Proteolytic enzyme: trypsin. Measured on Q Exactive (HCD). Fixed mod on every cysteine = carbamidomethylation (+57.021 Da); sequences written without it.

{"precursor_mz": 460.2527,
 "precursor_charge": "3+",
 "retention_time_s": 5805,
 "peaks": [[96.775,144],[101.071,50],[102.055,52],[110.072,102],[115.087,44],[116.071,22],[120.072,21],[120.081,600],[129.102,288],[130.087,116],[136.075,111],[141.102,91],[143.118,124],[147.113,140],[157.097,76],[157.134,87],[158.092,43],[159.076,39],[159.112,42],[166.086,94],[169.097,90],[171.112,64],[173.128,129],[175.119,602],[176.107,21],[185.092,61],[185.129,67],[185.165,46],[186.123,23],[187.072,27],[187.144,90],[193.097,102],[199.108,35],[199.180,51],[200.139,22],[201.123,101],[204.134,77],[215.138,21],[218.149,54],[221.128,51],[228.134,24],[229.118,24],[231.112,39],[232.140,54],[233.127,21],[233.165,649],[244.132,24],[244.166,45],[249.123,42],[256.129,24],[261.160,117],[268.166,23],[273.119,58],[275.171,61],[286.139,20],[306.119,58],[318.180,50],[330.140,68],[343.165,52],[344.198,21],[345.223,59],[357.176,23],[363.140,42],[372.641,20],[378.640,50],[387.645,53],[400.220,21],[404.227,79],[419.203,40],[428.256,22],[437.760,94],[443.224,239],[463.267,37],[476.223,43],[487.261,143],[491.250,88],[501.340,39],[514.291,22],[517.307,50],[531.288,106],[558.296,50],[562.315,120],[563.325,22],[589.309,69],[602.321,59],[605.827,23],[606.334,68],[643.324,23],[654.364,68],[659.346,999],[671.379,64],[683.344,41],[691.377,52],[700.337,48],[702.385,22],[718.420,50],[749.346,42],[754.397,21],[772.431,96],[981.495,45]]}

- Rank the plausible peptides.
  APSPTGTLHIGTAR
Confidence in the match: high

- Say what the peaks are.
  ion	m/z
immonium H	110.072
a2	141.102
y1-NH3	158.092
b2	169.097
y1	175.119
a3	228.134
b3	256.129
y4	404.227
y9^2	463.267
y5	517.307
b12-H2O^2	558.296
y11^2	562.315
y12^2	605.827
y6	654.364

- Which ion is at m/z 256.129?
  You are looking at b3 at m/z 256.129, which corresponds to the first 3 residues (APS), charge 1+.

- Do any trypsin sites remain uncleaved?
  There are none.

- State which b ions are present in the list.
  b2 and b3.

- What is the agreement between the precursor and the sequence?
  Computed m/z 460.2528, giving -0.1 ppm error.